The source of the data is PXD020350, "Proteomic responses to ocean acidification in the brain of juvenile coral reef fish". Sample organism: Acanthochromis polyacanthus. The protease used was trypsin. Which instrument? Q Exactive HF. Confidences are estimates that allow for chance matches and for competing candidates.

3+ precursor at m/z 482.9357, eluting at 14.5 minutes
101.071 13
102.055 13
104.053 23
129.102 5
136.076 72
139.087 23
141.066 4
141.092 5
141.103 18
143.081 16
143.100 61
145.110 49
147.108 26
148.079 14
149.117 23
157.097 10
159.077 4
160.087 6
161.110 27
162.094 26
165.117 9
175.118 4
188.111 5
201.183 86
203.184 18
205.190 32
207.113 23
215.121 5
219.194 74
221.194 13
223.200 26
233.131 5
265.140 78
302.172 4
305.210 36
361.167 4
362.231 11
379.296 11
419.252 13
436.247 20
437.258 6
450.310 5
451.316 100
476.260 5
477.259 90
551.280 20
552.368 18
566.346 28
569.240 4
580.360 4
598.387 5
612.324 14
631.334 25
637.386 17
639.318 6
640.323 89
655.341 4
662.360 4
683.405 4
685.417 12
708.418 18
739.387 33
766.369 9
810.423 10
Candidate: (itraq8)-GDYVAADK(itraq8), probability 0.90
Modified residues: an iTRAQ 8-plex tag on the N-terminus and an iTRAQ 8-plex tag on K8
Molecular formula: C50[13C]14H103N15[15N]2O20
Theoretical neutral mass: 1445.7976 Da
Error: -8.5 ppm
Share of listed intensity explained: 36%
Bond coverage: 7 of 7
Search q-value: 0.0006
Organism: Acanthochromis polyacanthus
Stretches of unproven order: none
Fragment matches:
451.316 → y_1
566.346 → y_2
637.386 → y_3
708.418 → y_4
362.231 → b_1
477.259 → b_2
640.323 → b_3
739.387 → b_4
810.423 → b_5
612.324 → a_3
136.076 → imm(Y)
305.210 → intact tag